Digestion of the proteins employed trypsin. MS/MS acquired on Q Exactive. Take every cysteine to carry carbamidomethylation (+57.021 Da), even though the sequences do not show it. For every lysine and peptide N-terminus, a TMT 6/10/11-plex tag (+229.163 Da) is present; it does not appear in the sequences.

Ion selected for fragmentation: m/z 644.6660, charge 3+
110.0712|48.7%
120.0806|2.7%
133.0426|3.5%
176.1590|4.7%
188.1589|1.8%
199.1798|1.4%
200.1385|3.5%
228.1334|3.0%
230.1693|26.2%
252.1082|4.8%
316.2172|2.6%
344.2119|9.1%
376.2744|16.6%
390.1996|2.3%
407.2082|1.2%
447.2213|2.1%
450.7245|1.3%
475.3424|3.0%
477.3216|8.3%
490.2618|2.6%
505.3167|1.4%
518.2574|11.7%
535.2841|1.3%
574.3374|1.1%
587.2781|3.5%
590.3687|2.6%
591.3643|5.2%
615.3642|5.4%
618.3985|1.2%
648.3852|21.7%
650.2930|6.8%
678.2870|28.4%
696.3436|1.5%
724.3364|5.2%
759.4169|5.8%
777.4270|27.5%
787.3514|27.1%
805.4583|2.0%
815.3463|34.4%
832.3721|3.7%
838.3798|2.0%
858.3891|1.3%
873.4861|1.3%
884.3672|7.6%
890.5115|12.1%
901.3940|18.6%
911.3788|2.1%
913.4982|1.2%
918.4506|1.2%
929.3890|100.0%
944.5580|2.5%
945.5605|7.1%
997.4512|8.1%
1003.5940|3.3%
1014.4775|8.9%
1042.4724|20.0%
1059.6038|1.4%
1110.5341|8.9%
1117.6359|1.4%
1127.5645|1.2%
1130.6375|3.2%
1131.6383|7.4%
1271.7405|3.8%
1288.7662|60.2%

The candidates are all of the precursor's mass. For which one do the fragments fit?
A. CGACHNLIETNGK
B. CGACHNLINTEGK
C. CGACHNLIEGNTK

C (CGACHNLIEGNTK).

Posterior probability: 99%
Peak assignments:
- b6, 929.3890
- H immonium, 110.0712
- b5, 815.3463
- b4, 678.2870
- y5, 777.4270
- a5, 787.3514
- tag ion, 230.1693
- y4, 648.3852
- b7, 1042.4724
- a6, 901.3940
- y1, 376.2744
- y6, 890.5115
- b3, 518.2574
- a7, 1014.4775
- y2, 477.3216
- a4, 650.2930
- y5-H2O, 759.4169
- y3, 591.3643
- internal HN, 252.1082
- C(cam) immonium, 133.0426
- internal NL-CO, 200.1385
- y7, 1003.5940
- internal NL, 228.1334
- a3, 490.2618
- b1, 390.1996
- b6-H2O, 911.3788
- b2, 447.2213
- y8, 1117.6359
- y6-NH3, 873.4861
- y3-NH3, 574.3374